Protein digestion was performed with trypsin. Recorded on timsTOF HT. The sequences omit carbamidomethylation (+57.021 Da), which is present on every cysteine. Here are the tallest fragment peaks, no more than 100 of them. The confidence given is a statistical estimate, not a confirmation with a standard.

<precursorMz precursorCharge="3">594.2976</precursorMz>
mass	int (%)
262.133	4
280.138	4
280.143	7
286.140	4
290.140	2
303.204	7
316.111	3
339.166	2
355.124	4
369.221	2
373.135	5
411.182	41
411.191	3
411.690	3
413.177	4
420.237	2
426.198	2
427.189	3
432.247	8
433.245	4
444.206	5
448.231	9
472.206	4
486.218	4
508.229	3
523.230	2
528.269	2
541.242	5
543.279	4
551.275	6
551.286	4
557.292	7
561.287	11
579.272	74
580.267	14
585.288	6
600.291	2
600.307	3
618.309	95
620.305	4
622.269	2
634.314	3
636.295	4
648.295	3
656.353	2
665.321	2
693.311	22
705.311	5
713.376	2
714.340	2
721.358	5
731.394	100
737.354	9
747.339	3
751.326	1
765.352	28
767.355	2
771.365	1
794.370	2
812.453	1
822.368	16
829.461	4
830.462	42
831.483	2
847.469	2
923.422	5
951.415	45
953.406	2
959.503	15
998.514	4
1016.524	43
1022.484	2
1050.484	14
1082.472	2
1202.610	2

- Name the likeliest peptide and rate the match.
    HAAMPAWGEVIGEEGVK (99%)

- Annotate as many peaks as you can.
  262.13: b_3-H2O+, 280.14: b_3+, 286.14: GEV internal, 290.14: b_6++, 303.20: y_3+, 373.14: GEEG internal, 411.18: b_4+, 411.69: b_8++, 432.25: y_4+, 486.22: MPAW internal, 508.23: b_5+, 541.24: PAWGE internal, 543.28: y_5-H2O+, 551.28: a_6+, 561.29: y_5+, 579.27: b_6+, 600.29: y_6-H2O+, 618.31: y_6+, 713.38: y_7-H2O+, 731.39: y_7+, 737.35: a_7+, 747.34: b_7-H2O+, 765.35: b_7+, 812.45: y_8-H2O+, 822.37: b_8+, 830.46: y_8+, 923.42: a_9+, 951.42: b_9+, 959.50: y_9+, 998.51: y_10-H2O+, 1016.52: y_10+, 1022.48: a_10+, 1050.48: b_10+, 1202.61: y_11+

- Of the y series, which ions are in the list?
  y3, y4, y5, y6, y7, y8, y9, y10 and y11.

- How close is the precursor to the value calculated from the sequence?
  Calc. m/z 594.2944, error +5.4 ppm.